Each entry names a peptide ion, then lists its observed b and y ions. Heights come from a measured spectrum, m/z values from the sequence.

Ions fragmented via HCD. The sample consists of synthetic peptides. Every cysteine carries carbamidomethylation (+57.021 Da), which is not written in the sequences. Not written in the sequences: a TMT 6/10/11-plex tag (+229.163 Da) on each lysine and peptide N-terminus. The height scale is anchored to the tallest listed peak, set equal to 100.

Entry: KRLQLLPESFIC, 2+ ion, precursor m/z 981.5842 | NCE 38
179.05 46 y1
292.13 19 y2
587.43 8 b1
605.92 43 b6++
654.45 10 b7++
718.97 65 b8++
752.33 8 y6
762.49 100 b9++
836.02 56 b10++
892.56 14 b11++
1097.76 8 b5
1210.84 15 b6
1436.94 6 b8

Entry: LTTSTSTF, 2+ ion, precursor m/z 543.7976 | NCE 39
166.09 82 y1
267.13 38 y2
343.25 50 b1
444.30 45 b2
545.35 74 b3
632.38 100 b4
733.43 57 b5
820.46 24 b6
921.51 5 b7

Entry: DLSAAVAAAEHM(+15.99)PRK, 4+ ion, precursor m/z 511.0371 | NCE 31
305.18 1 y5+++
315.22 1 y3++
345.20 2 b1
371.87 6 y7+++
376.28 3 y1
388.74 3 y4++
395.55 14 y8+++
419.23 19 y9+++
452.25 8 y10+++
457.27 15 y5++
458.28 3 b2
475.93 3 y11+++
521.79 17 y6++
545.31 8 b3
557.31 46 y7++
592.82 74 y8++
616.35 44 b4
628.34 100 y9++
677.88 14 y10++
687.39 90 b5
713.40 4 y11++
786.46 17 b6
857.49 3 b7

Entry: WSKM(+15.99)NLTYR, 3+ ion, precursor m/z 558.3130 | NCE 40
175.12 100 y1
338.18 14 y2
416.25 20 b1
430.77 32 b3++
439.23 13 y3
503.28 14 b2
504.29 10 b4++
561.31 11 b5++
617.85 5 b6++
629.34 3 y8++
666.36 18 y5
668.38 6 b7++

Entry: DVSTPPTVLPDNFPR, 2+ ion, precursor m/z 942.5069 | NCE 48
175.12 16 y1
272.17 20 y2
345.20 100 b1
419.24 5 y3
444.27 28 b2
531.30 30 b3
533.28 38 y4
632.35 18 b4
648.31 1 y5
745.36 7 y6
858.45 2 y7
927.50 2 b7
1155.62 2 y10
1252.67 3 y11

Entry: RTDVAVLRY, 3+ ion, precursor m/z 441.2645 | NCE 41
182.08 3 y1
193.64 8 b1++
244.16 5 b2++
301.68 100 b3++
338.18 5 y2
351.21 14 b4++
386.27 1 b1
386.73 38 b5++
436.26 17 b6++
451.27 14 y3
487.32 2 b2
492.81 4 b7++
550.33 16 y4
602.35 7 b3
621.37 21 y5
701.41 5 b4
720.44 12 y6
772.45 15 b5
835.47 2 y7
871.52 5 b6
936.51 2 y8

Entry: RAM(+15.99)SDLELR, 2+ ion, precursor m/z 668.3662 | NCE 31
175.12 41 y1
288.20 100 y2
386.27 10 b1
403.71 2 b5++
417.25 1 y3
457.31 2 b2
524.77 3 b7++
530.33 65 y4
581.31 4 b8++
604.34 2 b3
645.36 7 y5
732.39 4 y6
806.40 33 b5
919.49 1 b6
950.46 4 y8
1048.53 41 b7
1161.61 10 b8

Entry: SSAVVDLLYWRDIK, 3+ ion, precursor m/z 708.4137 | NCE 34
317.20 6 b1
376.28 11 y1
404.23 3 b2
475.27 6 b3
489.36 17 y2
574.34 11 b4
604.39 11 y3
668.40 100 y8++
673.41 6 b5
725.92 3 y9++
760.43 6 b11++
775.45 3 y10++
788.44 47 b6
817.94 11 b12++
860.50 3 y12++
901.52 8 b7
904.02 6 y13++
1014.60 6 b8